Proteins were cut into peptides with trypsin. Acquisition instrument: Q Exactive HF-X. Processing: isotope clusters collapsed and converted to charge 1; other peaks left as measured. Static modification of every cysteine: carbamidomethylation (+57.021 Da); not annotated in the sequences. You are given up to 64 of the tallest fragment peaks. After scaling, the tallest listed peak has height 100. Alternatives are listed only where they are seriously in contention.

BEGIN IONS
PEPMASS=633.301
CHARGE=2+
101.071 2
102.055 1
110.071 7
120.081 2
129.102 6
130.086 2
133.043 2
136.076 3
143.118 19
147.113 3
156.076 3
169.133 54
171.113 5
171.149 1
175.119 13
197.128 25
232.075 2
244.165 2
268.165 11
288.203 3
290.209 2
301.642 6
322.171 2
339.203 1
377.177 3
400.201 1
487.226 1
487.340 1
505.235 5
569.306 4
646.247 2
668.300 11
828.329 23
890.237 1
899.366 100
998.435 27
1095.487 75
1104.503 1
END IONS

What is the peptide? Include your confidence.
1. AVPVACYQSDR: 99%

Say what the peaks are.
899.366 is y7+, 1095.487 is y9+, 169.133 is internal-VP-CO, 998.435 is y8+, 197.128 is internal-VP, 828.329 is y6+, 143.118 is a2+, 175.119 is y1+, 268.165 is b3+, 668.300 is y5+, 171.113 is b2+, 505.235 is y4+, 377.177 is y3+, 136.076 is immonium Y, 232.075 is internal-AC, 133.043 is immonium C(cam), 101.071 is immonium Q, 487.226 is y4-H2O+

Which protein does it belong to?
Follistatin-related protein 1 (xFRP, Q7ZY42), residues 109 to 119; the same sequence is also encoded elsewhere (other genes: 3).